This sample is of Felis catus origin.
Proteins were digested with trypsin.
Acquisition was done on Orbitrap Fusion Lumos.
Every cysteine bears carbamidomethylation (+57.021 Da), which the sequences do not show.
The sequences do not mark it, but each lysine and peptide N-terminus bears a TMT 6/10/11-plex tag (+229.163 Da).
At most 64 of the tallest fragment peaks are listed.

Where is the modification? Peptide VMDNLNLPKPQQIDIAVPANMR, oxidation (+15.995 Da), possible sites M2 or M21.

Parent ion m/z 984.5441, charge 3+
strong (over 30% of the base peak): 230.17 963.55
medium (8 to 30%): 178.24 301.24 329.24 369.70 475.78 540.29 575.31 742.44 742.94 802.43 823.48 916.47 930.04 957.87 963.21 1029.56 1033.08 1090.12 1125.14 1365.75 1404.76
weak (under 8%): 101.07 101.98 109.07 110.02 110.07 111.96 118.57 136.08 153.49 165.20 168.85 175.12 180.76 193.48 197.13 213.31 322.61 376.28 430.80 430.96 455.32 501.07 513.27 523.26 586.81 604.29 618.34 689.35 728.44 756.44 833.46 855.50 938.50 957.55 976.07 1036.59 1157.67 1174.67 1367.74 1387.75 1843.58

M21 accounts for b3 at 575.31, b9(2+) at 742.44 and b6 at 916.47, which M2 cannot do. So it is M21: VMDNLNLPKPQQIDIAVPANM(+15.99)R.

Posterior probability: 0.99
What each peak is:
| m/z | ion |
|---|---|
| 101.07 | immonium Q |
| 175.12 | y1 |
| 230.17 | cleaved tag |
| 301.24 | a1 |
| 329.24 | b1 |
| 540.29 | y5-CH4SO |
| 575.31 | b3 |
| 604.29 | y5 |
| 689.35 | b4 |
| 742.44 | b9(2+) |
| 742.94 | b9(2+) M+1 |
| 802.43 | b5 |
| 823.48 | y8-CH4SO |
| 916.47 | b6 |
| 938.50 | y9-CH4SO |
| 963.21 | p-CH4SO(3+) |
| 1029.56 | b7 |
| 1033.08 | b14(2+) |
| 1125.14 | b16(2+) |
| 1174.67 | b17(2+) |
| 1404.76 | y13-CH4SO |